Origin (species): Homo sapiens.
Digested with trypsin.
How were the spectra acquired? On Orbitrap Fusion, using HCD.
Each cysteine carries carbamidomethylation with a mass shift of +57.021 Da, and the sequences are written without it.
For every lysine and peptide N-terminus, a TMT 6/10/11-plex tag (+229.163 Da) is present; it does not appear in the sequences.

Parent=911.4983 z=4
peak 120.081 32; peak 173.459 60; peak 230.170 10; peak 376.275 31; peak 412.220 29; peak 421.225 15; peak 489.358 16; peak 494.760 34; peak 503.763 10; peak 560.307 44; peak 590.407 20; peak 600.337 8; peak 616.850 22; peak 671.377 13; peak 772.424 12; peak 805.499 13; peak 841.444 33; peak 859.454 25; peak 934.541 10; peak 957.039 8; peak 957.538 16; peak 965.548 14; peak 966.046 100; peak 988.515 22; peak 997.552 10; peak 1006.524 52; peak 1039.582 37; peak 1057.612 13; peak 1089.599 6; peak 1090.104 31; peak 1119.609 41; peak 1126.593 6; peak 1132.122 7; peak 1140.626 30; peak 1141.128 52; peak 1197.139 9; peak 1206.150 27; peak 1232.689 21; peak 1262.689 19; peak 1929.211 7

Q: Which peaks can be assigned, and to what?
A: y13^2+ at 966.046 | b17^2+ at 1141.128 | b8 at 1006.524 | b9 at 1119.609 | y14^2+ at 1039.582 | b7-H2O at 841.444 | immonium F at 120.081 | y1 at 376.275 | y15^2+ at 1090.104 | y16^2+ at 1140.626 | y17^2+ at 1206.150 | b7 at 859.454 | b8-H2O at 988.515 | b10 at 1232.689 | y3 at 590.407 | y18^2+ at 1262.689 | y2 at 489.358 | y13-NH3^2+ at 957.538 | y5 at 805.499 | b5 at 671.377 | b6 at 772.424 | y6 at 934.541 | cleaved tag at 230.170 | b18-NH3^2+ at 1197.139 | y13-H2O^2+ at 957.039 | b4 at 600.337 | b17-H2O^2+ at 1132.122

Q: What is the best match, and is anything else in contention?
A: PAMAATSFILMTTFPNKELADESQTLK - 99%

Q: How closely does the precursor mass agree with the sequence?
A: With a calculated m/z of 911.4987, the error comes to -0.4 ppm.

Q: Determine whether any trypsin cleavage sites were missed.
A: Yes, 1; the enzyme did not cut after K17.

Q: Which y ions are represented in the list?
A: y1, y2, y3, y5, y6, y13, y14, y15, y16, y17 and y18.